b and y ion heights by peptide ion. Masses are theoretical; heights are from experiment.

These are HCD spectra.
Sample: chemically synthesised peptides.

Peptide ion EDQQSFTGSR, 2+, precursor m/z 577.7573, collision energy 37
* 175.12(17) [y1]
* 245.08(5) [b2]
* 262.15(6) [y2]
* 319.17(40) [y3]
* 373.14(5) [b3]
* 420.22(54) [y4]
* 501.19(1) [b4]
* 567.29(44) [y5]
* 654.32(100) [y6]
* 782.38(41) [y7]
* 910.44(9) [y8]
* 1025.46(2) [y9]

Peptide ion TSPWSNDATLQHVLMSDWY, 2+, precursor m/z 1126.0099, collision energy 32
* 182.08(7) [y1]
* 189.09(22) [b2]
* 286.14(8) [b3]
* 368.16(100) [y2]
* 472.22(17) [b4]
* 483.19(8) [y3]
* 559.25(8) [b5]
* 570.22(12) [y4]
* 814.34(19) [y6]
* 859.36(6) [b8]
* 913.41(6) [y7]
* 942.43(11) [b17++]
* 983.44(4) [y16++]
* 1031.97(42) [y17++]
* 1035.47(5) [b18++]
* 1050.47(53) [y8]
* 1073.49(4) [b10]
* 1178.53(16) [y9]
* 1201.55(5) [b11]
* 1291.61(15) [y10]
* 1338.61(23) [b12]
* 1392.66(25) [y11]
* 1437.68(26) [b13]
* 1463.70(25) [y12]
* 1550.76(26) [b14]
* 1578.73(16) [y13]
* 1681.80(17) [b15]
* 1692.77(17) [y14]
* 1779.80(42) [y15]
* 1883.86(10) [b17]
* 1965.88(6) [y16]

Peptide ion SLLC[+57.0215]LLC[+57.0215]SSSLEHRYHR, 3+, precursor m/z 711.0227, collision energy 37
* 175.12(100) [y1]
* 201.12(82) [b2]
* 384.70(11) [y5++]
* 475.24(16) [y3]
* 636.32(14) [y10++]
* 716.33(62) [y11++]
* 768.40(10) [y5]
* 772.87(68) [y12++]
* 829.41(46) [y13++]
* 909.43(77) [y14++]
* 947.47(26) [b8]
* 965.97(38) [y15++]

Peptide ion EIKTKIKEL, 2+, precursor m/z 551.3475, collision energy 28
* 132.10(9) [y1]
* 243.13(96) [b2]
* 261.14(20) [y2]
* 371.23(12) [b3]
* 389.24(40) [y3]
* 421.28(23) [b7++]
* 430.28(96) [y7++]
* 472.28(9) [b4]
* 485.80(100) [b8++]
* 486.83(73) [y8++]
* 502.32(17) [y4]
* 600.37(21) [b5]
* 630.42(30) [y5]
* 713.46(33) [b6]
* 731.47(84) [y6]
* 841.55(26) [b7]
* 859.56(91) [y7]
* 970.59(6) [b8]

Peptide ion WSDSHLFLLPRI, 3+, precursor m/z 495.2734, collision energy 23
* 132.10(2) [y1]
* 193.13(3) [y3++]
* 249.67(2) [y4++]
* 274.12(3) [b2]
* 288.20(1) [y2]
* 307.12(4) [b5++]
* 363.66(4) [b6++]
* 379.75(3) [y6++]
* 385.26(42) [y3]
* 437.20(2) [b7++]
* 493.74(2) [b8++]
* 498.34(27) [y4]
* 504.82(4) [y8++]
* 548.34(13) [y9++]
* 550.28(1) [b9++]
* 605.85(24) [y10++]
* 611.42(38) [y5]
* 613.24(4) [b5]
* 649.37(100) [y11++]
* 676.86(22) [b11++]
* 726.32(4) [b6]
* 758.49(37) [y6]
* 871.58(8) [y7]
* 873.39(3) [b7]
* 986.47(3) [b8]

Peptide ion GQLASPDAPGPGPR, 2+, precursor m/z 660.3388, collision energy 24
* 175.12(1) [y1]
* 186.09(50) [b2]
* 299.17(43) [b3]
* 326.18(1) [y7++]
* 370.21(24) [b4]
* 426.25(2) [y4]
* 432.22(10) [y9++]
* 457.24(33) [b5]
* 475.74(12) [y10++]
* 483.27(1) [y5]
* 511.26(1) [y11++]
* 554.29(1) [b6]
* 567.80(14) [y12++]
* 580.32(21) [y6]
* 631.83(1) [y13++]
* 669.32(1) [b7]
* 740.36(6) [b8]
* 766.38(3) [y8]
* 837.41(1) [b9]
* 863.44(100) [y9]
* 894.43(1) [b10]
* 950.47(60) [y10]
* 1021.51(38) [y11]
* 1048.51(1) [b12]
* 1134.59(12) [y12]
* 1145.56(1) [b13]

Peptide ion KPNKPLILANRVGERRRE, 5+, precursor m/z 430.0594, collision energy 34
* 148.06(17) [y1]
* 226.15(6) [b2]
* 283.18(3) [b5++]
* 304.16(4) [y2]
* 308.69(16) [y4++]
* 339.72(1) [b6++]
* 340.20(18) [b3]
* 396.26(1) [b7++]
* 414.90(10) [y10+++]
* 452.59(43) [y11+++]
* 460.26(1) [y3]
* 468.29(12) [b4]
* 490.29(51) [y12+++]
* 527.98(30) [y13+++]
* 560.33(100) [y14+++]
* 603.03(20) [y15+++]
* 621.84(2) [y10++]
* 641.04(13) [y16+++]
* 678.38(5) [y11++]
* 734.93(2) [y12++]
* 791.47(3) [y13++]
* 839.99(8) [y14++]

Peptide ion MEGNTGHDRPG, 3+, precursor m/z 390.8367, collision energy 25
* 173.09(20) [y2]
* 261.09(16) [b2]
* 291.14(23) [y5++]
* 319.65(16) [y6++]
* 370.18(27) [y7++]
* 427.20(10) [y8++]
* 444.22(32) [y4]
* 455.71(100) [y9++]
* 520.23(78) [y10++]
* 581.28(27) [y5]
* 638.30(28) [y6]
* 739.35(13) [y7]

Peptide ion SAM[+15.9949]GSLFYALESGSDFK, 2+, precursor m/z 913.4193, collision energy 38
* 147.11(22) [y1]
* 159.08(19) [b2]
* 294.18(87) [y2]
* 306.11(19) [b3]
* 363.13(12) [b4]
* 409.21(23) [y3]
* 450.17(9) [b5]
* 477.23(9) [y9++]
* 496.24(23) [y4]
* 553.26(44) [y5]
* 563.25(4) [b6]
* 640.29(100) [y6]
* 769.34(47) [y7]
* 882.42(37) [y8]
* 953.46(48) [y9]
* 1116.52(39) [y10]
* 1263.59(25) [y11]
* 1376.67(8) [y12]
* 1463.71(2) [y13]
* 1520.73(5) [y14]